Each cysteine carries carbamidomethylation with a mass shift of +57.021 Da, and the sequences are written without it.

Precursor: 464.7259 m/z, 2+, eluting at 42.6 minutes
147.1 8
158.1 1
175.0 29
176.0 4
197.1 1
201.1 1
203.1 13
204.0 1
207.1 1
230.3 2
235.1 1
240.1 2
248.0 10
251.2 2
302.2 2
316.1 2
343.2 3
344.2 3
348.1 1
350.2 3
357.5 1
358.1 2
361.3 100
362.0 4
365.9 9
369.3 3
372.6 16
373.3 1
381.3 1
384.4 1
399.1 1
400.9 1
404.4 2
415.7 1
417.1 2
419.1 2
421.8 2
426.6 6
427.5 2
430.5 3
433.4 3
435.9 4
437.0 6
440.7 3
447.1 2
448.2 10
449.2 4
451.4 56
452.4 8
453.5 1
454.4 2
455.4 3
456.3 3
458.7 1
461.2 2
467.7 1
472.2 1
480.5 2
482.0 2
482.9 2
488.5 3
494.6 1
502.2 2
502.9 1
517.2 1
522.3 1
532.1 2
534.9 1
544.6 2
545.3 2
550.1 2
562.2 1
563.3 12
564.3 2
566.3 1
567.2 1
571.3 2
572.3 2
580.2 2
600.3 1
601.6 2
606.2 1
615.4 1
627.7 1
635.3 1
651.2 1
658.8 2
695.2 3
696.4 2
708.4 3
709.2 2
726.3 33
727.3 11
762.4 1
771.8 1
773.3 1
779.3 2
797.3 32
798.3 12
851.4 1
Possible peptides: {"MAYDSLTK": "99%"}
Elemental formula: C40H65N9O14S | Monoisotopic mass: 927.4372 Da | Error: +0.1 ppm | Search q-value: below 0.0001 | Protein: Amidinotransferase family protein (HMPREF0389_00349, D6GRZ3) | Observed mass: 927.437 Da
Annotation:
| m/z | ion |
|---|---|
| 147.1 | y1 |
| 175.0 | a2 |
| 203.1 | b2 |
| 248.0 | y2 |
| 343.2 | y3-18 |
| 344.2 | y3-17 |
| 361.3 | y3 |
| 448.2 | y4 |
| 545.3 | y5-18 |
| 550.1 | b5-18 |
| 563.3 | y5 |
| 564.3 | y5 iso1 |
| 708.4 | y6-18 |
| 726.3 | y6 |
| 727.3 | y6 iso1 |
| 779.3 | y7-18 |
| 797.3 | y7 |
| 798.3 | y7 iso1 |

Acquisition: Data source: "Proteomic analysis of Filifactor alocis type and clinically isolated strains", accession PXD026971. Sample species: Filifactor alocis. Experimental condition: material: cells; medium: fastidious anaerobe agar; time: 3 days; extract: tryptic digest (PreOmics iST). The proteins had been digested by trypsin. The instrument in this experiment was Orbitrap Fusion; ions were fragmented by HCD. Fragment masses are of low resolution, good to about 0.5 m/z.